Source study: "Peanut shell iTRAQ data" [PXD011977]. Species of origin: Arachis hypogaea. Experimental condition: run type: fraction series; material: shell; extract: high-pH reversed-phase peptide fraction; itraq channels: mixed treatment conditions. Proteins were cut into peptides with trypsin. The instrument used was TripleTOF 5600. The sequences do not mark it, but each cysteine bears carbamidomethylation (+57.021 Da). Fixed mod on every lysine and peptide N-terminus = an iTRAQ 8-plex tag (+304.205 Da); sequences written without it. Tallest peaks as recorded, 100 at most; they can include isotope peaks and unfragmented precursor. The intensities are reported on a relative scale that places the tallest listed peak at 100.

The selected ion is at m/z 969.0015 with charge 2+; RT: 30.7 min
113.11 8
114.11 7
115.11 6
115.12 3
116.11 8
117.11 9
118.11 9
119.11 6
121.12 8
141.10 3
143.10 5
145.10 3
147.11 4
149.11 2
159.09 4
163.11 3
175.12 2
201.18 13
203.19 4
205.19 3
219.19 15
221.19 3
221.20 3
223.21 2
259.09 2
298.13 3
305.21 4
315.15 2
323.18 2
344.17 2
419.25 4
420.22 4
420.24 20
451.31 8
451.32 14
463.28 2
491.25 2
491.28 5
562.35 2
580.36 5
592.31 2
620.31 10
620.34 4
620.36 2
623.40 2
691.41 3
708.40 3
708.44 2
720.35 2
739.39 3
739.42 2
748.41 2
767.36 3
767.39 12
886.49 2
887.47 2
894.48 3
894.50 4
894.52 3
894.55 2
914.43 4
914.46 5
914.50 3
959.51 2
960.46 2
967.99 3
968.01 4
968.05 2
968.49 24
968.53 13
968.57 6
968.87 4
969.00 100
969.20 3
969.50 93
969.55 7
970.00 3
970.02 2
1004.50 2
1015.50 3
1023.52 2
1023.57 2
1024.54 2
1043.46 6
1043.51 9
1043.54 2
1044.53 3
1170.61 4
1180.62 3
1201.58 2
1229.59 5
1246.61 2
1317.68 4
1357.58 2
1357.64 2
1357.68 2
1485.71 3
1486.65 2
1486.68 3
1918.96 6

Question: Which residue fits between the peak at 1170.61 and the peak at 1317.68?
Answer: For a gap of 147.07, the match is phenylalanine (F), with residue mass 147.07.

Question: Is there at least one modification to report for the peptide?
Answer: No modification to report.

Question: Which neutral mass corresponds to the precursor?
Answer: A neutral mass of 1935.988 Da follows from (m/z − 1.00728) × 2.

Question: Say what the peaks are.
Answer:
451.32	y1 +K
580.36	y2 +E
894.50	y4 +WQ
1170.61	y6 +FE
1317.68	y7 +F
420.24	b1 +D
491.28	b2 +A
620.31	b3 +E
767.39	b4 +F
914.46	b5 +F
1043.51	b6 +E
1229.59	b7 +W
1357.64	b8 +Q
1486.68	b9 +E
562.35	y2-H2O
691.41	y3-NH3
463.28	a2
592.31	a3
969.00	precursor++
159.09	immonium W
113.11	reporter ion
114.11	reporter ion
115.11	reporter ion
115.12	reporter ion
116.11	reporter ion
117.11	reporter ion
118.11	reporter ion
119.11	reporter ion
121.12	reporter ion
969.50	precursor++ isotope
970.00	precursor++ 2nd isotope

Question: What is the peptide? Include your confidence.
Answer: DAEFFEWQEK (near certain, 99%)

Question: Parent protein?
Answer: 3-dehydroquinate synthase, chloroplastic (Ahy_Scaffold1g107126, A0A444WUN5), residues 271 to 280.